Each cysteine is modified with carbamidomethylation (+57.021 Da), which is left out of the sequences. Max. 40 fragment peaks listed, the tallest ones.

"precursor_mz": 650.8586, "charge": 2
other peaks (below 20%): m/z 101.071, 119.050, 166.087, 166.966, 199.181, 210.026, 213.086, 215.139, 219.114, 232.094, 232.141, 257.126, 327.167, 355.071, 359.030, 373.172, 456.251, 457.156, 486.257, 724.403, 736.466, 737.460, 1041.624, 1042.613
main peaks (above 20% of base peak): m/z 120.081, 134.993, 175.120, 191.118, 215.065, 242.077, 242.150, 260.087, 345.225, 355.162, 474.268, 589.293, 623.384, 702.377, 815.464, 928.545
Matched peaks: y1+ = 175.12 | y3+ = 345.23 | y4+ = 474.27 | y6+ = 702.38 | y7+ = 815.46 | b4+ = 486.26
Rank 1: KDLEIEVEGLR
Estimated confidence: 70%
Close rivals: KDELIEVEGLR (prob. 30%)
Neutral mass: 1299.703 Da

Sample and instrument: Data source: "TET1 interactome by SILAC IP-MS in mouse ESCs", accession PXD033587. The origin of the sample is Mus musculus. Conditions of this sample: material: embryonic stem cells; silac mix: Tet1 FLAG IP (light) vs empty vector IP (heavy). Proteins were digested with trypsin. Which instrument and fragmentation? LTQ Orbitrap Velos and HCD.